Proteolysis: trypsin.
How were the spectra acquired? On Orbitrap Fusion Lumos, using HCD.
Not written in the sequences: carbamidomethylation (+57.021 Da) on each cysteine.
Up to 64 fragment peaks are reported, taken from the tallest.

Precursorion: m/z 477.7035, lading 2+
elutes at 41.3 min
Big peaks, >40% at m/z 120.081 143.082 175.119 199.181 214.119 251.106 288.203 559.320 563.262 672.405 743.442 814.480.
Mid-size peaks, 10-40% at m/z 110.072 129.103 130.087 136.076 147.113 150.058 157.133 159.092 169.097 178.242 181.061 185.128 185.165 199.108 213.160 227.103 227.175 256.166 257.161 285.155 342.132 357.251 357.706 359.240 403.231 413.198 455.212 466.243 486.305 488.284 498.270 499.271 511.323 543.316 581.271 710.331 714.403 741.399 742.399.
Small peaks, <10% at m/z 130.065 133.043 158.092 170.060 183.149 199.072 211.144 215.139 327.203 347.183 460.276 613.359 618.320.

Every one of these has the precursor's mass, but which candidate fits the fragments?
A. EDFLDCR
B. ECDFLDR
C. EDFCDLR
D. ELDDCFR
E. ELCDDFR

Answer: C, EDFCDLR. In terms of matched b and y ions, the counts are 3 for A, 2 for B, 5 for C, 1 for D and 1 for E.

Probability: 99%
Peak assignments: y1 at 175.12; y2 at 288.20; y3 at 403.23; y4 at 563.26; y5 at 710.33; y1-NH3 at 158.09; immonium F at 120.08; immonium C(cam) at 133.04